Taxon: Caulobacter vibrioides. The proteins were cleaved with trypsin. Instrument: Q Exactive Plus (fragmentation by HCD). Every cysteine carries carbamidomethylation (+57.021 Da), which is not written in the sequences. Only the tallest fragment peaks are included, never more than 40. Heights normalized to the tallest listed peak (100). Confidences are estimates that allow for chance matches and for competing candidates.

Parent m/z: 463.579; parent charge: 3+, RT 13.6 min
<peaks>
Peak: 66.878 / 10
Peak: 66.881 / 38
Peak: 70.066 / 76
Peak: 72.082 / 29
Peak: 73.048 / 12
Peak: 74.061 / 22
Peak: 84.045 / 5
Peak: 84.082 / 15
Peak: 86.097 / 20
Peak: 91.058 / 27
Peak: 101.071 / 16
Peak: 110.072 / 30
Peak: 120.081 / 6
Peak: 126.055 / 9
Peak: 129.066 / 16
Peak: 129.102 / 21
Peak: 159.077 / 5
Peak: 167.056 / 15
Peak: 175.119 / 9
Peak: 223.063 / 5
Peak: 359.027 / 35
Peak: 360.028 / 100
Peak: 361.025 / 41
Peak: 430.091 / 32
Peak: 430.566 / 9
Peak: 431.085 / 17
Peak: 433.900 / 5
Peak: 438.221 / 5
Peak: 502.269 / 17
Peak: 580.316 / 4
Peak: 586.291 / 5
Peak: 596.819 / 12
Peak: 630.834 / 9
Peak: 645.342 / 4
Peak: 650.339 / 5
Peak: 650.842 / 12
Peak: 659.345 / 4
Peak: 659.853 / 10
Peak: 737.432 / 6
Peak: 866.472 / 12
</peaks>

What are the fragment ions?
74.061 (y_1 2+), 737.432 (y_6), 866.472 (y_7), 502.269 (y_8 2+), 580.316 (y_10 2+), 630.834 (y_11 2+), 659.345 (y_12 2+), 129.066 (b_2), 129.102 (y_1-H2O), 650.339 (y_12-H2O 2+), 650.842 (y_12-NH3 2+), 101.071 (a_2), 72.082 (immonium V), 84.045 (immonium E-H2O), 84.082 (immonium K-NH3), 110.072 (immonium H), 120.081 (immonium F)

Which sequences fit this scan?
AGTGVHESFTVRK
P(correct): 99%

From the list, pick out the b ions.
b2.

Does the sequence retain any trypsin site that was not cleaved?
Yes: after R12 (1 in all).

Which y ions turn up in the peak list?
y1, y6, y7, y8, y10, y11 and y12.